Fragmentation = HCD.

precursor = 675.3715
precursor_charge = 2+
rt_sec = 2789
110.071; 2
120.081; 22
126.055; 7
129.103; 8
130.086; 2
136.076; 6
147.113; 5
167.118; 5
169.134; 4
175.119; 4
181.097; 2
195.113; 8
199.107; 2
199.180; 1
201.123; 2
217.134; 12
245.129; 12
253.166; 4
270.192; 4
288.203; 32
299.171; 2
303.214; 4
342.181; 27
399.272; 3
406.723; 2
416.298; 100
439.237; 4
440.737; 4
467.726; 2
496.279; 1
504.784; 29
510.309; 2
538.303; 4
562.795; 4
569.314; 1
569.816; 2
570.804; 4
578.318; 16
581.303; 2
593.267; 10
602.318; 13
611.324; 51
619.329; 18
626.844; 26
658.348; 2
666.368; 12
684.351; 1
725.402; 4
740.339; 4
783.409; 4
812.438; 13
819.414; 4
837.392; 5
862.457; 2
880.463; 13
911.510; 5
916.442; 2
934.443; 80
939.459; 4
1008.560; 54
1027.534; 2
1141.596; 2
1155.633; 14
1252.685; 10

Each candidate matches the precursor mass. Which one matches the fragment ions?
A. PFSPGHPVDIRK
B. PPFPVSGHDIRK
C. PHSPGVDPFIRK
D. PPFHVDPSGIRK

Choice B, PPFPVSGHDIRK. The b and y ions that match come to 10 for A, 21 for B, 8 for C and 14 for D.

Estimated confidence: 0.99
What each peak is: imm(H) at 110.071, imm(F) at 120.081, y1-H2O at 129.103, y1-NH3 at 130.086, y1 at 147.113, a2 at 167.118, b2 at 195.113, int. PF-CO at 217.134, int. PF at 245.129, int. IR at 270.192, y2 at 303.214, b3 at 342.181, y3-NH3 at 399.272, y7 2+ at 406.723, y3 at 416.298, b4 at 439.237, b9 2+ at 467.726, y9 2+ at 504.784, a5 at 510.309, b5 at 538.303, y10-H2O 2+ at 569.314, y10-H2O 2+ isotope at 569.816, y10 2+ at 578.318, int. PVSGHD at 593.267, b11 2+ at 602.318, y11 2+ at 626.844, p-H2O 2+ at 666.368, y6 at 725.402, y7 at 812.438, b8 at 819.414, y8 at 911.510, b9 at 934.443, y9 at 1008.560, y10 at 1155.633, y11 at 1252.685